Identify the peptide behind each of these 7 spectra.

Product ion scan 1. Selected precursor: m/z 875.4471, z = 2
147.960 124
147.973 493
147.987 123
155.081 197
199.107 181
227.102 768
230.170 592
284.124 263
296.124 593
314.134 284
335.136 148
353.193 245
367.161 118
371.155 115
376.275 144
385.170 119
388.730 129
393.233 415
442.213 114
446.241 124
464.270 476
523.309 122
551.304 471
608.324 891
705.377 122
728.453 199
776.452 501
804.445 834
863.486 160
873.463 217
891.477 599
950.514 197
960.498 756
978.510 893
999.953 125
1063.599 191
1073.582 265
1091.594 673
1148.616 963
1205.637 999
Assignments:
393.233  b1 +[TMT6plex]-Y
464.270  b2 +A
551.304  b3 +S
608.324  b4 +G
705.377  b5 +P
804.445  b6 +V
891.477  b7 +S
978.510  b8 +S
1091.594  b9 +L
1148.616  b10 +G
1205.637  b11 +G
873.463  b7-H2O
960.498  b8-H2O
1073.582  b9-H2O
523.309  a3
776.452  a6
863.486  a7
950.514  a8
1063.599  a9
155.081  GP internal
199.107  PE-CO internal
227.102  PE internal
284.124  GPE internal
296.124  PES-H2O internal
314.134  PES internal
371.155  GPES internal
385.170  PESA internal
230.170  cleaved tag
Call: [TMT6plex]-YASGPVSSLGGPESAAA 99%

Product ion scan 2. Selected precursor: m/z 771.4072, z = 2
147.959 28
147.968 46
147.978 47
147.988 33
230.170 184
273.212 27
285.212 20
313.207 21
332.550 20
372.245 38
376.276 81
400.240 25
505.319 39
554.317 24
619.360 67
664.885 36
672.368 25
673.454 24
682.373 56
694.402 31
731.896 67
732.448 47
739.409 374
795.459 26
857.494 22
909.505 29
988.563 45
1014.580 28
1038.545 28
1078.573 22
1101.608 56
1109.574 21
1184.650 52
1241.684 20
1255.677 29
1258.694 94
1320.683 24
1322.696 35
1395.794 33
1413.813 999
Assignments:
376.276  y1 +K[TMT6plex]
505.319  y2 +E
619.360  y3 +N
732.448  y4 +L
1078.573  y7 +M[Oxidation]AQ
1014.580  y7-CH4SO
1101.608  y8-CH4SO
400.240  b2-CH4SO
739.409  precursor-CH4SO²⁺
230.170  cleaved tag
Call: [TMT6plex]-M[Oxidation]SM[Oxidation]AQLNEK[TMT6plex] 90%

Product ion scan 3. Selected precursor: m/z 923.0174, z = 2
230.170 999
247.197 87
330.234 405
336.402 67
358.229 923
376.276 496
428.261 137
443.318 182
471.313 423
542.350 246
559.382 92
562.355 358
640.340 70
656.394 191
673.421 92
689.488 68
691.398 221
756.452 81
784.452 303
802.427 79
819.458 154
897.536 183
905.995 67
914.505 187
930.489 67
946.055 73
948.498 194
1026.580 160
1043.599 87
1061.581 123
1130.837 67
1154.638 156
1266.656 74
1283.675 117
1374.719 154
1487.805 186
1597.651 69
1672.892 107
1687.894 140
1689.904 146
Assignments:
376.276  y1 +K[TMT6plex]
562.355  y2 +W
691.398  y3 +E
819.458  y4 +Q
948.498  y5 +E
1061.581  y6 +L
1374.719  y9 +ANQ
1487.805  y10 +I
358.229  b1 +[TMT6plex]-Q
471.313  b2 +I
542.350  b3 +A
656.394  b4 +N
784.452  b5 +Q
897.536  b6 +L
1026.580  b7 +E
1154.638  b8 +Q
1283.675  b9 +E
802.427  y4-NH3
930.489  y5-H2O
1266.656  b9-NH3
330.234  a1
443.318  a2
756.452  a5
914.505  precursor-NH3²⁺
230.170  cleaved tag
Call: [TMT6plex]-QIANQLEQEWK[TMT6plex] 99%

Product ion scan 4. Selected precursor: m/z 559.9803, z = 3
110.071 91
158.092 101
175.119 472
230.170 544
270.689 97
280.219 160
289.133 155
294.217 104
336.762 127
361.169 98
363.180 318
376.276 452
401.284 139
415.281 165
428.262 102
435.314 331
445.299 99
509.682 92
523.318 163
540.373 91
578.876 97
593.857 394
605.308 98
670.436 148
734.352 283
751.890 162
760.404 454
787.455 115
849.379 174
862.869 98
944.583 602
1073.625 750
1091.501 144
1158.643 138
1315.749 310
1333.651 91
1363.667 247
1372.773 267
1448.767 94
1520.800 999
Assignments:
175.119  y1 +R
363.180  y3 +GM
605.308  y5 +LE
734.352  y6 +E
849.379  y7 +D
1091.501  y9 +LE
294.217  b1²⁺ +[TMT6plex]-K[TMT6plex]
415.281  b3²⁺ +LE
944.583  b4 +D
1073.625  b5 +E
593.857  b6²⁺ +L
1315.749  b7 +E
1372.773  b8 +G
158.092  y1-NH3
289.133  y2-NH3
230.170  cleaved tag
Call: [TMT6plex]-K[TMT6plex]LEDELEGMR 99%

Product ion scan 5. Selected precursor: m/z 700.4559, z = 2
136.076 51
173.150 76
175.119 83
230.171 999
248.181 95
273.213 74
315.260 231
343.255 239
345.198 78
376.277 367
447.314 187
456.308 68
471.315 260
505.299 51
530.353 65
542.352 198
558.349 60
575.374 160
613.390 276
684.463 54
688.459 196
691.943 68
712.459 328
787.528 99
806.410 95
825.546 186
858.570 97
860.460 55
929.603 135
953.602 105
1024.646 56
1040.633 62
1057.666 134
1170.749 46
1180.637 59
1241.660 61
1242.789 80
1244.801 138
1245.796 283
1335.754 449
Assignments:
376.277  y1 +K[TMT6plex]
447.314  y2 +A
575.374  y3 +Q
688.459  y4 +L
787.528  y5 +V
858.570  y6 +A
929.603  y7 +A
1057.666  y8 +Q
343.255  b1 +[TMT6plex]-I
471.315  b2 +Q
542.352  b3 +A
613.390  b4 +A
712.459  b5 +V
825.546  b6 +L
953.602  b7 +Q
1024.646  b8 +A
558.349  y3-NH3
1040.633  y8-NH3
315.260  a1
684.463  a5
691.943  precursor-NH3²⁺
230.171  cleaved tag
Call: [TMT6plex]-IQAAVLQAK[TMT6plex] 99%

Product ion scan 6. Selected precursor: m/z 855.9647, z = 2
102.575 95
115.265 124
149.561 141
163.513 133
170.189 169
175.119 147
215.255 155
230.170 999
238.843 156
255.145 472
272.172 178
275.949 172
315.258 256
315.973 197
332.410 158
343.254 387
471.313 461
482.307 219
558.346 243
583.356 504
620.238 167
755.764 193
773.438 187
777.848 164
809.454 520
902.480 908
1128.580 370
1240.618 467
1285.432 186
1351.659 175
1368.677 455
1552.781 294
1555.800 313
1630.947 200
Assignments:
175.119  y1 +R
272.172  y2 +P
482.307  y4 +PI
583.356  y5 +T
809.454  y7 +PE
1240.618  y11
1368.677  y12 +Q
343.254  b1 +[TMT6plex]-L
471.313  b2 +Q
558.346  b3 +S
773.438  b5 +SQ
902.480  b6 +E
1128.580  b8 +PE
255.145  y2-NH3
1351.659  y12-NH3
315.258  a1
230.170  cleaved tag
Call: [TMT6plex]-LQSSQEPETPIPR 99%

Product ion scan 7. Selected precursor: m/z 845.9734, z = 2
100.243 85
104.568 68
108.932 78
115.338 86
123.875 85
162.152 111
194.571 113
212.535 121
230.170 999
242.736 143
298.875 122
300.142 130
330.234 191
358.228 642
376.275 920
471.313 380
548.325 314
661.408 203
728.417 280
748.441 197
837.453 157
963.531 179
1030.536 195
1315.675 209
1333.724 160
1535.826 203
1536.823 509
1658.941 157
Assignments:
376.275  y1 +K[TMT6plex]
548.325  y3 +GD
661.408  y4 +L
748.441  y5 +S
963.531  y7 +SQ
1333.724  y10 +LQE
358.228  b1 +[TMT6plex]-Q
471.313  b2 +L
728.417  b4 +QE
1030.536  b7 +SQS
1315.675  b10 +LGD
330.234  a1
837.453  precursor-NH3²⁺
230.170  cleaved tag
Call: [TMT6plex]-QLQESQSLGDK[TMT6plex] 99%

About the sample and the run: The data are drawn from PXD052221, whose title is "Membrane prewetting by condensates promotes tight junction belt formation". The sample was sourced from Canis lupus familiaris. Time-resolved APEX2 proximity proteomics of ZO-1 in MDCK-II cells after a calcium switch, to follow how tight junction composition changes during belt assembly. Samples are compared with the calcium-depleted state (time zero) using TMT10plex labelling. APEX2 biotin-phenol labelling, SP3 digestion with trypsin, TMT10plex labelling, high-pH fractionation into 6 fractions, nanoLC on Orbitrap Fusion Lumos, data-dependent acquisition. Digestion protease: trypsin. The peptides were measured on Orbitrap Fusion Lumos.